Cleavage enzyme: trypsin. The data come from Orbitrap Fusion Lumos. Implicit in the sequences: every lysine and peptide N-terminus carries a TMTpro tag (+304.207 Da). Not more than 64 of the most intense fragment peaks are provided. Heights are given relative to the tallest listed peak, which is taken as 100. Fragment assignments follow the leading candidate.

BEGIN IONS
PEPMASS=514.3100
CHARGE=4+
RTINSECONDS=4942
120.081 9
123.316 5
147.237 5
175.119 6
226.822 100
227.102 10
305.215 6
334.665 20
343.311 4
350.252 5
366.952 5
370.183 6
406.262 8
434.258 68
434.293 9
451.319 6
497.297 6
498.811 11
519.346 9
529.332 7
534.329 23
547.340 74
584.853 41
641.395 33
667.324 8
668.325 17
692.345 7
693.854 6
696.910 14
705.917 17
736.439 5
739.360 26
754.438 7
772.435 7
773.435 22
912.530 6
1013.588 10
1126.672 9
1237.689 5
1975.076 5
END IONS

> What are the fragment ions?
immonium F 120.081 | y1 175.119 | int(PE) 227.102 | intact tag 305.215 | a1 406.262 | b1 434.258 | y4(2+) 434.293 | y5(2+) 498.811 | a2 519.346 | b2-H2O 529.332 | y6(2+) 534.329 | b2 547.340 | y7(2+) 584.853 | y8(2+) 641.395 | y9-H2O(2+) 696.910 | y9(2+) 705.917 | y10(2+) 754.438 | b4 773.435

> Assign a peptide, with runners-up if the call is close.
#1 ELPELTAEFIKR: 99%

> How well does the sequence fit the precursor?
The calculated m/z is 514.3090, so the error is +2.0 ppm.

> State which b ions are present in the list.
b1, b2 and b4.